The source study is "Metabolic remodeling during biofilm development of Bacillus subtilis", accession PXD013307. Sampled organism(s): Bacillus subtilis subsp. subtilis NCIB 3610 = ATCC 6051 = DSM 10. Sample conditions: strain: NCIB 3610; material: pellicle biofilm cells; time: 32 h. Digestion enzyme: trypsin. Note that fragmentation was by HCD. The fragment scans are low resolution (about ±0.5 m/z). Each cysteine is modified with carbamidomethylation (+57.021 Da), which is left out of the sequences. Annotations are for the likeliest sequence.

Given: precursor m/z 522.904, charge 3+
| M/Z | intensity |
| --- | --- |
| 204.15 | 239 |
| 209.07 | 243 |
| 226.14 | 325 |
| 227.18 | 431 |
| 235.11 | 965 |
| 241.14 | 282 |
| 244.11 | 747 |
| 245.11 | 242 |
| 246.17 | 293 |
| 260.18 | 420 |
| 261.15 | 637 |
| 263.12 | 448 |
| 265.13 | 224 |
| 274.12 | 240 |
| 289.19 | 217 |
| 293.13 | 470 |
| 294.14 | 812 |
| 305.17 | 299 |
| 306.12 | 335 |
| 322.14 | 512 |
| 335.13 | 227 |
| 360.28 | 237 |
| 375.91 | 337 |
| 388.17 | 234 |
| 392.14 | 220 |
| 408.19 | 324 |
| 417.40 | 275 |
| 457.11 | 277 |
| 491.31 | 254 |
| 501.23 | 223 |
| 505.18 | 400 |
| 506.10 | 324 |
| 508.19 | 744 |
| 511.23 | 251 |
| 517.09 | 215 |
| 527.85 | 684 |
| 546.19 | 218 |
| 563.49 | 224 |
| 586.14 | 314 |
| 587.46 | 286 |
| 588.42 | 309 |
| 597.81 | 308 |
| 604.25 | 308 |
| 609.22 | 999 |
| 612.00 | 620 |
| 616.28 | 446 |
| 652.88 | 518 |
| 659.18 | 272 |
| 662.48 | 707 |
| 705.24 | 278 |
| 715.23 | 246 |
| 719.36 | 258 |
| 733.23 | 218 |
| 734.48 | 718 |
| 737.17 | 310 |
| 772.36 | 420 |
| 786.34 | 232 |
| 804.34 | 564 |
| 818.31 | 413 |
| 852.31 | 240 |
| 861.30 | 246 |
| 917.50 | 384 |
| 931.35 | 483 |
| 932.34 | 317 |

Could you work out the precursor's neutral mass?
1565.690 Da, which is the difference m/z − 1.00728 multiplied by 3.

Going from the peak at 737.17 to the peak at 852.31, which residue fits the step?
The residue matching the gap of 115.14 is aspartate (D), residue mass 115.03.

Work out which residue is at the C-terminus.
Arginine (R)

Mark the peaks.
322.14 is y_2 +FR; 508.19 is y_3 +W; 609.22 is y_4 +T; 737.17 is y_6 +GA; 852.31 is y_7 +D; 491.31 is y_8^2 +E; 294.14 is b_3 +GHV; 457.11 is b_4 +Y; 586.14 is b_5 +E; 715.23 is b_6 +E; 360.28 is y_6-H2O^2; 305.17 is y_4^2 or y_2-NH3; 517.09 is precursor-H2O^3

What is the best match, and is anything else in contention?
1) GHVYEEDGATWFR 99%

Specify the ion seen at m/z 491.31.
m/z 491.31 is y_8^2: the last 8 residues (EDGATWFR), charge 2+.

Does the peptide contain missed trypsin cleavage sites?
Missed cleavages: none.

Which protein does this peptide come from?
Arginine--tRNA ligase (argS, P46906), residues 283 to 295.